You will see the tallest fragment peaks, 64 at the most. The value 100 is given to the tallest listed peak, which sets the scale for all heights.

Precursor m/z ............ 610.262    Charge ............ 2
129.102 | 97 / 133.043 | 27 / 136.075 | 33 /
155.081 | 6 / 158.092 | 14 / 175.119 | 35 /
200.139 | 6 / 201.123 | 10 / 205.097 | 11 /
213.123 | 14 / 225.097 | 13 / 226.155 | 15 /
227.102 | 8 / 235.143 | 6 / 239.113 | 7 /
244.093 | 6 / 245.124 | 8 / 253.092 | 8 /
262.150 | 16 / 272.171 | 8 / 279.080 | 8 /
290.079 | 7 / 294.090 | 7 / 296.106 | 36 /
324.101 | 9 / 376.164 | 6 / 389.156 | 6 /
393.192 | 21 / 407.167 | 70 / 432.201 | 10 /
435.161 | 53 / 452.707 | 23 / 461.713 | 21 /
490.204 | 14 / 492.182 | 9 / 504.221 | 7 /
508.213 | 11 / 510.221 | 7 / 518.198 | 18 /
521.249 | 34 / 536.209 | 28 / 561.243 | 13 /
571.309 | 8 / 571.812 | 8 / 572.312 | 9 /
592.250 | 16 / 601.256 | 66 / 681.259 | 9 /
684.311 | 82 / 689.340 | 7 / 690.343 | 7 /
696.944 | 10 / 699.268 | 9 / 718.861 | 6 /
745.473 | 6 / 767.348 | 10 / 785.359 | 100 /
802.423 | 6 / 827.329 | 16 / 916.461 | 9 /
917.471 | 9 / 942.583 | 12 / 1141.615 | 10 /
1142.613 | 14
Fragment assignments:
m/z 136.075: imm Y
m/z 155.081: a2
m/z 158.092: y1-NH3
m/z 175.119: y1
m/z 225.097: DH-CO internal
m/z 239.113: HT internal
m/z 245.124: y2-NH3
m/z 253.092: DH internal
m/z 262.150: y2
m/z 376.164: y3-NH3
m/z 393.192: y3
m/z 407.167: a4
m/z 435.161: b4
m/z 452.707: y7-H2O^2
m/z 461.713: y7^2
m/z 504.221: y4-NH3
m/z 508.213: a5
m/z 510.221: y8-H2O^2
m/z 518.198: b5-H2O
m/z 521.249: y4
m/z 536.209: b5
m/z 601.256: prec-H2O^2
m/z 681.259: b6-H2O
m/z 684.311: y5
m/z 699.268: b6
m/z 767.348: y6-H2O
m/z 785.359: y6
m/z 827.329: b7
Peptide call: [Gln->pyro-Glu]-QADHTYQMSR
Confidence: 99%
Mods: cyclisation to pyroglutamate on the N-terminus; Calculated monoisotopic mass: 1218.5088 Da; Precursor neutral mass: 1218.509 Da; Order not fixed by the main ion series: Q1-D3

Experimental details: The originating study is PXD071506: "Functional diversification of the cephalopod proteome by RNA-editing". Organisms in this study: Homo sapiens and Doryteuthis pealeii. The peptides result from digestion with trypsin. Instrument: Orbitrap Exploris 480; fragmentation: HCD.